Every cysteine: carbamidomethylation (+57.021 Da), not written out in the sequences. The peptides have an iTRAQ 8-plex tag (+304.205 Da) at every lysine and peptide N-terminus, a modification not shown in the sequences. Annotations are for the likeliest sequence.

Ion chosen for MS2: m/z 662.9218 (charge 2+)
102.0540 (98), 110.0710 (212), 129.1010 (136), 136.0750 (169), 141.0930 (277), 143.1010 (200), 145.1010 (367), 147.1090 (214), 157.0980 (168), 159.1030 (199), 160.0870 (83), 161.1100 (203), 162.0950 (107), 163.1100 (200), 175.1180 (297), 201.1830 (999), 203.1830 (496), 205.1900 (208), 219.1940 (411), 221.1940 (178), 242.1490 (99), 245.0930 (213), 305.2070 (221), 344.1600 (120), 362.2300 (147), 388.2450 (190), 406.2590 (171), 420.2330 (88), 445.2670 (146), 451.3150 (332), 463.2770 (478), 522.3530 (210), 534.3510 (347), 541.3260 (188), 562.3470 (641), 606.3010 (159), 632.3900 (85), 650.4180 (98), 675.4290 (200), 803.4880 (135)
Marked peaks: 406.2590 b1, 445.2670 b2-H2O, 451.3150 y1, 463.2770 b2, 522.3530 y2, 534.3510 a3, 562.3470 b3, 650.4180 y3, 675.4290 b4, 803.4880 b5
Rank 1: TGVIQAK
Conf.: 99%
Competing matches: none
Monoisotopic mass: 1323.8336 Da; Cleavages seen: 6 of 6; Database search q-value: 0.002; Measured neutral mass: 1323.829 Da

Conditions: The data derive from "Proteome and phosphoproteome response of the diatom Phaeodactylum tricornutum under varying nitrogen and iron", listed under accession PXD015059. Species: Phaeodactylum tricornutum. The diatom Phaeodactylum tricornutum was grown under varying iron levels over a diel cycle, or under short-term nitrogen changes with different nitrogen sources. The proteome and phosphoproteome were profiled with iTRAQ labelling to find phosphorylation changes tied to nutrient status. The sample: material: cells. The digest was prepared with trypsin. Tandem mass spectra were obtained on LTQ Orbitrap Velos.